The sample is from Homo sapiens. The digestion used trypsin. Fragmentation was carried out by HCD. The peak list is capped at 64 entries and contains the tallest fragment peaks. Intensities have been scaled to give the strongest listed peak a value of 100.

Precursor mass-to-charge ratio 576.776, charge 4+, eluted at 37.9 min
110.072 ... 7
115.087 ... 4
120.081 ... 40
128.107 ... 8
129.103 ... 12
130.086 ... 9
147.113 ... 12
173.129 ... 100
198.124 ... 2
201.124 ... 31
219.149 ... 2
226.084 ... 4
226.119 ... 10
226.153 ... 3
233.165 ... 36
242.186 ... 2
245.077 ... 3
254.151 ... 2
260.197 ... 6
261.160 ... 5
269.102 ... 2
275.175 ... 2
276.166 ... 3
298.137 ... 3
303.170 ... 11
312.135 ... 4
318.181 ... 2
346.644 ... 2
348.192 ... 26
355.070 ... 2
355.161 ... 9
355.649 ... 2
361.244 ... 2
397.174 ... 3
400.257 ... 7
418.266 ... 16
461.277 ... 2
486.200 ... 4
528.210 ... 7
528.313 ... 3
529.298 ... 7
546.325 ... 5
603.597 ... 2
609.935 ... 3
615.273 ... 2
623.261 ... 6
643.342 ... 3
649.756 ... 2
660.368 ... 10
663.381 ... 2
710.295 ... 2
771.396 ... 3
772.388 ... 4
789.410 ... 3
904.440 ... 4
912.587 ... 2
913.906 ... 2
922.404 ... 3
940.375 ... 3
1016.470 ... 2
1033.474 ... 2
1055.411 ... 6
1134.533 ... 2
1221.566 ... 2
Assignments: 173.129 a2, 120.081 imm(F), 233.165 internal IF-28, 201.124 b2, 348.192 b3, 418.266 y4, 147.113 y1, 129.103 y1-18, 660.368 y6, 226.119 internal PQ, 130.086 y1-17, 355.161 internal PQE, 529.298 y5-17, 110.072 imm(H), 400.257 y4-18, 260.197 y2, 623.261 internal PQEMH, 261.160 internal IF, 546.325 y5, 904.440 y8, 486.200 internal PQEM, 772.388 y7-17, 922.404 y16(2+), 771.396 y7-18, 643.342 y6-17, 789.410 y7, 245.077 internal ED, 528.313 y5-18, 1221.566 y11, 615.273 y16(3+), 1033.474 y9, 198.124 internal PQ-28, 361.244 y3, 1134.533 y10, 242.186 y2-18, 710.295 internal PQEMHS, 461.277 b4
Possible sequences:
1) SIFIPQEMHSTEDENQGTIK - very strong, 99%
Modifications: none | Precursor neutral mass: 2303.075 Da